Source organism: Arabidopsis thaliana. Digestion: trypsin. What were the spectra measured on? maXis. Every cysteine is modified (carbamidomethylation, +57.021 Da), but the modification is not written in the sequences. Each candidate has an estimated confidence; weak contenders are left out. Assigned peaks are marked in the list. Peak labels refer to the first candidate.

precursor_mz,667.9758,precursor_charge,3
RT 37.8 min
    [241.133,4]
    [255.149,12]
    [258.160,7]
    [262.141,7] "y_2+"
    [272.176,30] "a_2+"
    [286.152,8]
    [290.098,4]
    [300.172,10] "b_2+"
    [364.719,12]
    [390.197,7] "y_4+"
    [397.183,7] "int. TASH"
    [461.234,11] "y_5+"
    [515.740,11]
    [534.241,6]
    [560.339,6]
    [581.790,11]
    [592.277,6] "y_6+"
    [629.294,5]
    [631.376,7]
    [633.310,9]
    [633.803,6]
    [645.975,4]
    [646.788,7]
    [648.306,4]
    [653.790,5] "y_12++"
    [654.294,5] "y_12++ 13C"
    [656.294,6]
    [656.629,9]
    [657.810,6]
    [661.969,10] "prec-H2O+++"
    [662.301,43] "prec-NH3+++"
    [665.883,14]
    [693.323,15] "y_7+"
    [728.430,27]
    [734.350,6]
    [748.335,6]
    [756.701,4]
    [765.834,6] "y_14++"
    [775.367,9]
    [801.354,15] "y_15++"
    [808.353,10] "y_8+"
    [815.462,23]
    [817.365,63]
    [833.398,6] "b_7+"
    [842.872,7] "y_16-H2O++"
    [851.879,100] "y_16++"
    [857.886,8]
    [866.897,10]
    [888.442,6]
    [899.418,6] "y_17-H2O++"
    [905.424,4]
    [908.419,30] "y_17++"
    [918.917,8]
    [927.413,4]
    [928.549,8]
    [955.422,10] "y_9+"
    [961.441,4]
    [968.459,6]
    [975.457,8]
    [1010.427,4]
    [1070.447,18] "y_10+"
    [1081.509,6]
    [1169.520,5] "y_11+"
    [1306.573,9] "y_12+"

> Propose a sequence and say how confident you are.
WLTASHHVDFDTMAGADK 99%

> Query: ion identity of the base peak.
The ion at m/z 851.879 is y_16++, corresponding to the last 16 residues (TASHHVDFDTMAGADK), charge 2+.

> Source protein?
Spliceosome-associated protein 130 A (SAP130A, P0DKL4), residues 1030 to 1047; it is shared, with other genes numbering 2.

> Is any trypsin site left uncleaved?
Missed sites: 0.